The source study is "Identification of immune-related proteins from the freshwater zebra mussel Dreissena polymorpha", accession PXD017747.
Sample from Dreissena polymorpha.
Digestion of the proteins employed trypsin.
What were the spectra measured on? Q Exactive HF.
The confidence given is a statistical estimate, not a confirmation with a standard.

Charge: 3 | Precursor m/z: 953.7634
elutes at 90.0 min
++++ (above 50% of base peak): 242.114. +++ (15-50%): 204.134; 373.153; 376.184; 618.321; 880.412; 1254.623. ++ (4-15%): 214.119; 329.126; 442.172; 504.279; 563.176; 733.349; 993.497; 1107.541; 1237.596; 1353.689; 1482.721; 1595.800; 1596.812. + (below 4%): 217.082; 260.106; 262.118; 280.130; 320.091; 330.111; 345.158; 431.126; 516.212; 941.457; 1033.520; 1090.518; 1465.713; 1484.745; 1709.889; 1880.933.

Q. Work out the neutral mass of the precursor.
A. 2858.268 Da, found by subtracting 1.00728 from the m/z and multiplying the difference by 3.

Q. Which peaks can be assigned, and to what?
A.
b2 242.114
y8 880.412
y11 1254.623
y6 618.321
b3 373.153
y4 376.184
y2 204.134
y12 1353.689
y7 733.349
y10 1107.541
y13 1482.721
y14 M+1 1596.812
y9 993.497
a2 214.119
y14 1595.800
y5 504.279
y11-NH3 1237.596
b4-H2O 442.172
y13-NH3 1465.713
y17 1880.933
int(M(ox)GD) 320.091
int(QM) 260.106
y10-NH3 1090.518
int(SE) 217.082
a3 345.158
int(FN) 262.118

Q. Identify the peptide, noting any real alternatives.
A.
* (ac)-AQMSEDQM(ox)GDILEVFNLFDNKGDGK [0.98]

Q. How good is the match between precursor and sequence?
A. m/z calculated: 953.7652. Resulting error: -1.9 ppm.

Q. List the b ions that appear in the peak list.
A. b2 and b3.